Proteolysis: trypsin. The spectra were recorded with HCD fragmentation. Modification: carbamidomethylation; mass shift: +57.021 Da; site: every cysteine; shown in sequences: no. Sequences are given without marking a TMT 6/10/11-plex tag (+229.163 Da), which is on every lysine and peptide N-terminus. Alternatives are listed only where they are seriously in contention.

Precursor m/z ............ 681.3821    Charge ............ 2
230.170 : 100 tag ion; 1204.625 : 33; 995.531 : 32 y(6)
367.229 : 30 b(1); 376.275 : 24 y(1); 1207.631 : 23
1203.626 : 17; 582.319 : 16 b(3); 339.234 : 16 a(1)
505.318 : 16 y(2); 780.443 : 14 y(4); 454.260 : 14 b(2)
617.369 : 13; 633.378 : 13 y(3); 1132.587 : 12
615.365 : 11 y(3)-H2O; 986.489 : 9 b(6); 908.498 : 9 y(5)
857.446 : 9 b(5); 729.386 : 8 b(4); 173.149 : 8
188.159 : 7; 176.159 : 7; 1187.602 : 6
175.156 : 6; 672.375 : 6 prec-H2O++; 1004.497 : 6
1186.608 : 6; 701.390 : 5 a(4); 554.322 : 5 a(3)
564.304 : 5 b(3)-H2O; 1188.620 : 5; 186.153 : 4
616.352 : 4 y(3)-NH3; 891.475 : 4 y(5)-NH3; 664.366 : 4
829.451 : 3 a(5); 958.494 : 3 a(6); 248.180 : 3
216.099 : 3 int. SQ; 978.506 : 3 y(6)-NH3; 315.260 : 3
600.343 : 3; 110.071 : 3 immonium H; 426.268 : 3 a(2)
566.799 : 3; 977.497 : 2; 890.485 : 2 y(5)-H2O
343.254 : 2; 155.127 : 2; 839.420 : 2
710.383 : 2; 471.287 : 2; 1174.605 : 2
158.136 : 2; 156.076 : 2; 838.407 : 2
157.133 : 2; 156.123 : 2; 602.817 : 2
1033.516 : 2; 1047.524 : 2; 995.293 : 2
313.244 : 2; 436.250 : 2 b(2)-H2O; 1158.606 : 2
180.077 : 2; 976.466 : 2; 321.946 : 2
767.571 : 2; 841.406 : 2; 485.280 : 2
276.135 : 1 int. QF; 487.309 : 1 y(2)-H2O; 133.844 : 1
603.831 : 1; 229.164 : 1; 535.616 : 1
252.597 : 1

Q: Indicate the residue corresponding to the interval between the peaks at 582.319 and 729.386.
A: The observed gap, 147.067, agrees with the residue mass of phenylalanine (F), 147.068.

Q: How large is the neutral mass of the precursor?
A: (m/z − 1.00728) × 2 = 1360.750 Da.

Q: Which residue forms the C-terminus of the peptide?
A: K, lysine.

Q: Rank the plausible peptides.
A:
1. HSQFQEK (0.99)